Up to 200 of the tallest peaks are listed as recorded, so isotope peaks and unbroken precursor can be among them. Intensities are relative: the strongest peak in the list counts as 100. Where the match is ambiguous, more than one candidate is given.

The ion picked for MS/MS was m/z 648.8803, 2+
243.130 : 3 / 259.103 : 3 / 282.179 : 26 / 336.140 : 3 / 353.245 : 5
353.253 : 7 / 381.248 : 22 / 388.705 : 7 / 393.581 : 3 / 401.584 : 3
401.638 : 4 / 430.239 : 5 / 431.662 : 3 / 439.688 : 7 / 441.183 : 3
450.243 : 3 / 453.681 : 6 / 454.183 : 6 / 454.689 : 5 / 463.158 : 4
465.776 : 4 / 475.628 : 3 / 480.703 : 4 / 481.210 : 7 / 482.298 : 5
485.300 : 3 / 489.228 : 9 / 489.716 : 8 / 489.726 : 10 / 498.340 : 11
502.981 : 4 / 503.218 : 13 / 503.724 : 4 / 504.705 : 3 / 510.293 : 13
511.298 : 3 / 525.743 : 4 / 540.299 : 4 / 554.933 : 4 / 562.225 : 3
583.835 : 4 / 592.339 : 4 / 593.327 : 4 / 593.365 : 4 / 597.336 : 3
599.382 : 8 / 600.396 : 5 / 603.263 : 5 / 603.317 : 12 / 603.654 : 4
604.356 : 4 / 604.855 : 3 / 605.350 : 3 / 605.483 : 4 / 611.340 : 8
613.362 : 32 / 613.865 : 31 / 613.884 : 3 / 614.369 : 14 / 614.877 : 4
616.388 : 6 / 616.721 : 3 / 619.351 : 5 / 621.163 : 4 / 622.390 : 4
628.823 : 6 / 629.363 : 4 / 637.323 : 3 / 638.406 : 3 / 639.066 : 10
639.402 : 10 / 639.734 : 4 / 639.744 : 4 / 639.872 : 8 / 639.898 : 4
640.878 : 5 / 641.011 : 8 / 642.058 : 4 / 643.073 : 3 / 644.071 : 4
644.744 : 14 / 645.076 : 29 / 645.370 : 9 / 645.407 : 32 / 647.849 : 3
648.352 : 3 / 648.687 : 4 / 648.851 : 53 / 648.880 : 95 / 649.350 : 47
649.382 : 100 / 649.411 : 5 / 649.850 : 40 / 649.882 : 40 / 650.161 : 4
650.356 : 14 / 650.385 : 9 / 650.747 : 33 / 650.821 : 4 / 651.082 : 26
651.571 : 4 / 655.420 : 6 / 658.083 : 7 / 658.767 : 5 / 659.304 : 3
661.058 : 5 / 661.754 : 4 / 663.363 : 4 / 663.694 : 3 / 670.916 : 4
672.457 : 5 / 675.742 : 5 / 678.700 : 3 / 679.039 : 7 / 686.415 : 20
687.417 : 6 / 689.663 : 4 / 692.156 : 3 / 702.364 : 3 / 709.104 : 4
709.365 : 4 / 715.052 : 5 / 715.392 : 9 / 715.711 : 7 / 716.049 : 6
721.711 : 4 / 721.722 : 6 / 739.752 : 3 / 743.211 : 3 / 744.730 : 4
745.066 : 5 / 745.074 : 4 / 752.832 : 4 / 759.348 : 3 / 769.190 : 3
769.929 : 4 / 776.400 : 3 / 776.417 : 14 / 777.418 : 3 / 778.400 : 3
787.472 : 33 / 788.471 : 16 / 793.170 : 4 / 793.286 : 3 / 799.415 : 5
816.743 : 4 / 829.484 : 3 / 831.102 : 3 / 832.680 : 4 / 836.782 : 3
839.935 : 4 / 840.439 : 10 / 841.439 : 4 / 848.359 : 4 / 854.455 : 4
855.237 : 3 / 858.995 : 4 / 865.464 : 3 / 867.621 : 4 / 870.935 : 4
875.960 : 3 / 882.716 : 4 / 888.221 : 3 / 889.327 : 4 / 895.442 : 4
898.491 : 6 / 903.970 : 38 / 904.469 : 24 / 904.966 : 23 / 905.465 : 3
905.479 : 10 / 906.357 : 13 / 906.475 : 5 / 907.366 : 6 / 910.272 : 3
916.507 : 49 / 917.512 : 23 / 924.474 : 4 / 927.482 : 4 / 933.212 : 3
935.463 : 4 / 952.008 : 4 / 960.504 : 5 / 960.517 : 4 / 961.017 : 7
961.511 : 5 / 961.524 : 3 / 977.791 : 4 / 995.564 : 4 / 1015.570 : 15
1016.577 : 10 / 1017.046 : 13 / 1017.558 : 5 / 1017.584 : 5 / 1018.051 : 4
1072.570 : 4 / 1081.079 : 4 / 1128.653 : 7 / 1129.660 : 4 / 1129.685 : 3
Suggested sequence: APLVETSTPLRL, near certain, 99%
Modified residues: none; Chemical formula: C58H101N15O18; Calculated mass: 1295.7449 Da; Precursor mass error: +0.9 ppm; Matched intensity: 37%; Backbone bonds with an ion: 8 of 11; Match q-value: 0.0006; From protein: ProSAAS (Pcsk1n, Q9QXV0); Residues: 48-59; Precursor neutral mass: 1295.746 Da
Fragment matches:
  282.179 b3
  353.253 a4
  381.248 b4
  450.243 y8-NH3++
  482.298 a5
  498.340 y4
  510.293 b5
  511.298 b5 M+1
  540.299 int(PLVET)
  593.327 b6-H2O
  599.382 y5
  604.356 y11-H2O++
  604.855 y11-H2O++ M+1
  611.340 b6
  613.362 y11++
  613.865 y11++ M+1
  614.369 y11++ M+2
  639.872 precursor-H2O++
  648.880 precursor++
  649.382 precursor++ M+1
  649.882 precursor++ M+2
  650.385 precursor++ M+3
  686.415 y6
  687.417 y6 M+1
  787.472 y7
  788.471 y7 M+1
  799.415 b8
  898.491 y8-H2O
  916.507 y8
  917.512 y8 M+1
  1015.570 y9
  1016.577 y9 M+1
  1017.584 y9 M+2
  1128.653 y10
  1129.660 y10 M+1

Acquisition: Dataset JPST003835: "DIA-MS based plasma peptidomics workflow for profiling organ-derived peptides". The sample is from Mus musculus. Experimental condition: material: hippocampus; extract: endogenous peptide extract. The experiment did not involve protease digestion of the sample. Instrument for these spectra: timsTOF HT.